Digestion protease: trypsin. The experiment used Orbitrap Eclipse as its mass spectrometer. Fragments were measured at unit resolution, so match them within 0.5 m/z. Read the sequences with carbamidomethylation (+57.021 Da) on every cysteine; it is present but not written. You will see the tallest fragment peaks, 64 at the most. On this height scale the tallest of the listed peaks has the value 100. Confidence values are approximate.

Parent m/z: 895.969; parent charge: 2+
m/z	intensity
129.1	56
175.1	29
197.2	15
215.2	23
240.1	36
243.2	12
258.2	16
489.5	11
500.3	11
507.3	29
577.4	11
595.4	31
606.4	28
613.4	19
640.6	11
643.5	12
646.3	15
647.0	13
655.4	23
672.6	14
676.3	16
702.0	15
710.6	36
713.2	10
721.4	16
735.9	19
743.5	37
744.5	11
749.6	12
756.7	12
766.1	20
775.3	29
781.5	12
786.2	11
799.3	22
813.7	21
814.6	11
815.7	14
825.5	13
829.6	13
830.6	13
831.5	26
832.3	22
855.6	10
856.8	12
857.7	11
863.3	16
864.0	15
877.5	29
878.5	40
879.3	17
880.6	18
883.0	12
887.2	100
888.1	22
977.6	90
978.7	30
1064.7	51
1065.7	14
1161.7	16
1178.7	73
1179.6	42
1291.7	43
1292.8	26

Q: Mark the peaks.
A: 175.1: y1 +R, 507.3: y4 +NAF, 606.4: y5 +V, 743.5: y6 +H, 880.6: y7 +H, 977.6: y8 +P, 1064.7: y9 +S, 1178.7: y10 +N, 1291.7: y11 +L, 710.6: y12++ +K, 831.5: y14++ +IE, 243.2: b2 +EI, 500.3: b4 +EK, 613.4: b5 +L, 595.4: b5-H2O, 215.2: a2, 887.2: prec-H2O++, 744.5: y6 isotope, 978.7: y8 isotope, 1065.7: y9 isotope, 1179.6: y10 isotope, 1292.8: y11 isotope

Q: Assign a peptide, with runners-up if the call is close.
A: EIEKLNSPHHVNAFR (very strong)

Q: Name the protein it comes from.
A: Rhoptry neck protein 2 (RON2, B6KV60), residues 1182 to 1196.